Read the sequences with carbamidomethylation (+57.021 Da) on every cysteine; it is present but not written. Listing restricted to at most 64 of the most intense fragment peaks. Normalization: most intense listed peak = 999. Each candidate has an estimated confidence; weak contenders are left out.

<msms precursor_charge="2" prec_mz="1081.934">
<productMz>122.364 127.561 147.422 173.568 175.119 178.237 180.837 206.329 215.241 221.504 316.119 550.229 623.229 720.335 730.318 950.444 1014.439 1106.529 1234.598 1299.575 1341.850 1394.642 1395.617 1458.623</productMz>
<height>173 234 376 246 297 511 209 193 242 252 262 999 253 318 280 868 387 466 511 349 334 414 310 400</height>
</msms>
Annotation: y_1 +R (175.119), y_4 +MED (550.229), y_6 +AV (720.335), y_8 +FM(+15.99) (1014.439), y_13 (1458.623), y_8-CH4SO (950.444), y_10-CH4SO (1106.529)
Peptide call: ECTGEQCGAGVFM(+15.99)AVMEDR
Reliability: 90%
Mods: oxidation on M13
Molecular formula: C85H135N25O33S4
Theoretical neutral mass: 2161.8537 Da
Cleavages seen: 5 of 18
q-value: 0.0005
Residues whose order the peaks leave open: E1-Q6, C7-V11, F12-M13, A14-V15, M16-D18

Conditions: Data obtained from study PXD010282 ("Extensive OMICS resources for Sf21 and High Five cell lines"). The study's record names Spodoptera frugiperda and Trichoplusia ni. Recorded for this sample: strain: High Five; material: cells; extract: tryptic peptides, high pH reversed-phase prefractionated; method: MaxQuant Andromeda peak list, HCD FTMS. Cleavage enzyme: trypsin. These are deconvoluted peaks, so an ion of higher charge, the precursor included, can appear at its 1+ m/z.